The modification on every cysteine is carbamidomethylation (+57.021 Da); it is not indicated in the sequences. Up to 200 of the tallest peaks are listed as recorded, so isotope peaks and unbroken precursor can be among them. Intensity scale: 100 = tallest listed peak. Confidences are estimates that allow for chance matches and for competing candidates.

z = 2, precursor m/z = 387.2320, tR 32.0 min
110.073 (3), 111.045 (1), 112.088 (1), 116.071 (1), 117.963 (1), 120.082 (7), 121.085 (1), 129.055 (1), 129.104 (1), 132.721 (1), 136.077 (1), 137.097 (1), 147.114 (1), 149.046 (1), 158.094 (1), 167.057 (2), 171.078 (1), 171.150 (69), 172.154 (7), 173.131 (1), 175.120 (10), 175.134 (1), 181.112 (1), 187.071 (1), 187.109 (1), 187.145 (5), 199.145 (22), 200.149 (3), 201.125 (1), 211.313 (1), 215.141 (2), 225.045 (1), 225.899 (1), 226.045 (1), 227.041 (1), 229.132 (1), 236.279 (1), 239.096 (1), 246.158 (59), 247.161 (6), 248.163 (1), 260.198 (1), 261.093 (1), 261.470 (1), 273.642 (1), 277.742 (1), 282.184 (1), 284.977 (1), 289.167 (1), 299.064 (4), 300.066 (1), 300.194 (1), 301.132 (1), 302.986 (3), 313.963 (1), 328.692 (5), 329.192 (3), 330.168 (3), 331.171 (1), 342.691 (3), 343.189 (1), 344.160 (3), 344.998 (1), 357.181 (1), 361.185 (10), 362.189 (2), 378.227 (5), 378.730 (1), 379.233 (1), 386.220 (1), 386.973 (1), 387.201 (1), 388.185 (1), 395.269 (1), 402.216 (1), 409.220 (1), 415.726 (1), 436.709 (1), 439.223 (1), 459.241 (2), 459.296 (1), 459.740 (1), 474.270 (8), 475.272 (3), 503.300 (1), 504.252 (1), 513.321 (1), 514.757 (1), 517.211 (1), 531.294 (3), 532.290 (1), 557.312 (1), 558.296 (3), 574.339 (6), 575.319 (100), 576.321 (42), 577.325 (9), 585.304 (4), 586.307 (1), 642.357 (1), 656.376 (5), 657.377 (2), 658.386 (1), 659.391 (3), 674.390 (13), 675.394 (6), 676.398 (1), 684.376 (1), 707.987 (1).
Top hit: VVTLN[Deamidated]AR, 0.99
Modified residues: deamidation on N5 | Intensity explained: 83% | Protein: Sialidase-2 (NEU2, Q9Y3R4) | Organism: Homo sapiens
Ion assignments: y1 175.12; y2 246.16; y3 361.19; y4 474.27; y5 575.32; y6 674.39; b2 199.15; b3 300.19; y1-NH3 158.09; y2-NH3 229.13; y3-NH3 344.16; y5-H2O 557.31; y5-NH3 558.30; y6-H2O 656.38; y6-H2O++ 328.69; b3-H2O 282.18; b4-H2O 395.27; a2 171.15; precursor-H2O++ 378.23; int VT-CO 173.13; int N[Deamidated]A 187.07; int TL-CO 187.15; int VT 201.13; int TL 215.14; int TLN[Deamidated] 330.17; R-NH3 immonium 112.09; a2 iso1 172.15; b2 iso1 200.15; y2 iso1 247.16; y2 iso2 248.16; y6-H2O++ iso1 329.19; int TLN[Deamidated] iso1 331.17; y3 iso1 362.19; precursor-H2O++ iso1 378.73; precursor-H2O++ iso2 379.23; y4 iso1 475.27; y5 iso1 576.32; y5 iso2 577.33; y6-H2O iso1 657.38; y6-H2O iso2 658.39; y6 iso1 675.39; y6 iso2 676.40

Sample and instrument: The biological source of the sample is Homo sapiens. Enzymatic digestion was performed using trypsin. Fragment ions were generated by HCD.